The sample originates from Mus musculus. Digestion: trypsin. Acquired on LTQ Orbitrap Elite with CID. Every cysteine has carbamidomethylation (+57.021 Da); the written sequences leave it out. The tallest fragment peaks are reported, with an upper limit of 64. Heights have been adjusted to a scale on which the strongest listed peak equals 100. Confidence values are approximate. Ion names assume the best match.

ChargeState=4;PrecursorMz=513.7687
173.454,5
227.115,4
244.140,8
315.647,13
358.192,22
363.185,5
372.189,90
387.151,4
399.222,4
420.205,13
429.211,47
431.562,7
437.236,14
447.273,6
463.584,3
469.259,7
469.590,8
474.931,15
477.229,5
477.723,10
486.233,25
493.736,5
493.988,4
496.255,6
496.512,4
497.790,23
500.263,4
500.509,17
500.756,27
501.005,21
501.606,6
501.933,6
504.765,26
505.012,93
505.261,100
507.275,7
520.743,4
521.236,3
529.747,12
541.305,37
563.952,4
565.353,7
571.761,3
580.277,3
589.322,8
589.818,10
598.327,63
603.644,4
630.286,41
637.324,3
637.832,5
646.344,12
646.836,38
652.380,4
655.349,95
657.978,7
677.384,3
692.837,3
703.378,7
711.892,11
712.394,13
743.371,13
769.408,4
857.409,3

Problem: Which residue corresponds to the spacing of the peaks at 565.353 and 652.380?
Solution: Peak-to-peak difference 87.027; matches serine (S), residue mass 87.032.

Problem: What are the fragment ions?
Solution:
565.353: y5
652.380: y6
497.790: y9^2+
541.305: y10^2+
598.327: y11^2+
399.222: y11^3+
655.349: y12^2+
437.236: y12^3+
711.892: y13^2+
474.931: y13^3+
769.408: y14^2+
603.644: y17^3+
244.140: b2
630.286: b6
315.647: b6^2+
743.371: b7
372.189: b7^2+
857.409: b8
429.211: b8^2+
486.233: b9^2+
529.747: b10^2+
580.277: b11^2+
589.322: y11-H2O^2+
589.818: y11-NH3^2+
646.344: y12-H2O^2+
646.836: y12-NH3^2+
703.378: y13-NH3^2+
227.115: b2-NH3
363.185: b7-H2O^2+
420.205: b8-H2O^2+
477.229: b9-H2O^2+
477.723: b9-NH3^2+
520.743: b10-H2O^2+
521.236: b10-NH3^2+
571.761: b11-NH3^2+
387.151: PSSD internal
712.394: y13^2+ M+1

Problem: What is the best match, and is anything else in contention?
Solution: SRPSSDLNNSTLQSPAHLK
Reliability: 99%

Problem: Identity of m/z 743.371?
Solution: The annotation at m/z 743.371 is b7, which stands for the first 7 residues (SRPSSDL), charge 1+.

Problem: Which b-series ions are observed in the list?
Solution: b2, b6, b7, b8, b9, b10 and b11.

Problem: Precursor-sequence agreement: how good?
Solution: We calculate m/z 513.7672, so the error is +3.0 ppm.